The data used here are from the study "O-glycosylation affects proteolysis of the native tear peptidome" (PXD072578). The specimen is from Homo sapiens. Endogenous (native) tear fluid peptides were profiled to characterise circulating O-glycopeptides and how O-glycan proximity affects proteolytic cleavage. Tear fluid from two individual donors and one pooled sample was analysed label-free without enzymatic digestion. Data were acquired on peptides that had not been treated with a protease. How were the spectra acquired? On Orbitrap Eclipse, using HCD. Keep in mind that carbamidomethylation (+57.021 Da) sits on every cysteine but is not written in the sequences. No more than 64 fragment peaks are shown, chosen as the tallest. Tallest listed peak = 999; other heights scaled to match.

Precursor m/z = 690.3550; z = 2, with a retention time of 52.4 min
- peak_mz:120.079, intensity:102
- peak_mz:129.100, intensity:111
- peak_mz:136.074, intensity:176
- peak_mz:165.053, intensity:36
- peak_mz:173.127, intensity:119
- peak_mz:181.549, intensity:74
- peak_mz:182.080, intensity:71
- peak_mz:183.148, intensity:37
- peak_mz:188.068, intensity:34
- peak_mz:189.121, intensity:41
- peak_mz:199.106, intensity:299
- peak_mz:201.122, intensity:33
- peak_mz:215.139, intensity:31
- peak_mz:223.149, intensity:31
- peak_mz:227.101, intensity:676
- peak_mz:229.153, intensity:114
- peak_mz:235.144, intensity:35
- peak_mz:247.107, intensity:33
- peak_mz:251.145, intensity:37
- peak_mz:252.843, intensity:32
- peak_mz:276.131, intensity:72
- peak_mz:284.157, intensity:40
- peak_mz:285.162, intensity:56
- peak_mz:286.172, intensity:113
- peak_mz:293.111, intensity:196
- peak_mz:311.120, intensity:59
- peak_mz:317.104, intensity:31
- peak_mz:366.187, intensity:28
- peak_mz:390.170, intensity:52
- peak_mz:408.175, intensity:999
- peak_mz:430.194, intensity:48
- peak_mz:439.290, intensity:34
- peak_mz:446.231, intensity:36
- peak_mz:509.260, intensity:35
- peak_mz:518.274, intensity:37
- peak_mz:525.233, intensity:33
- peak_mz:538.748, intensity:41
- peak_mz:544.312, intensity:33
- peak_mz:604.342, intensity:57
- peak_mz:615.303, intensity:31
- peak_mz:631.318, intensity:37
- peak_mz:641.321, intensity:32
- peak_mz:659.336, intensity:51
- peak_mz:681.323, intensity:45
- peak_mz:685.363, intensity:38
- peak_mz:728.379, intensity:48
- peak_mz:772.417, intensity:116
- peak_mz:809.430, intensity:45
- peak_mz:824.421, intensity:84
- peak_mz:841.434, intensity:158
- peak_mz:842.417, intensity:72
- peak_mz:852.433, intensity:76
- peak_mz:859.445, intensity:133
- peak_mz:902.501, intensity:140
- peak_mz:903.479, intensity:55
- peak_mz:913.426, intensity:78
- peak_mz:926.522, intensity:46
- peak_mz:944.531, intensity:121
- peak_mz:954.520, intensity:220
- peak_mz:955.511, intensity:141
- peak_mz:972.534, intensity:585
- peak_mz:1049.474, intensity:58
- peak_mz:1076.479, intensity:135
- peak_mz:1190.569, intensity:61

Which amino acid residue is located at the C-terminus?
Tyrosine (Y)

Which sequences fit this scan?
KTINSDISIPEY
Reliability: 99%

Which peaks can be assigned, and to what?
Y immonium 136.074; IS-CO internal 173.127; y1 182.080; PE-CO internal 199.106; IS internal 201.122; TI internal 215.139; PE internal 227.101; y2-H2O 293.111; y2 311.120; y3-H2O 390.170; y3 408.175; INSD internal 430.194; b5 544.312; b6-H2O 641.321; b6 659.336; b7 772.417; b8-H2O 841.434; b8-NH3 842.417; b8 859.445; a9 944.531; b9-H2O 954.520; b9-NH3 955.511; b9 972.534

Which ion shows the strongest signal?
m/z 408.175 = y3; the last 3 residues (PEY), charge 1+.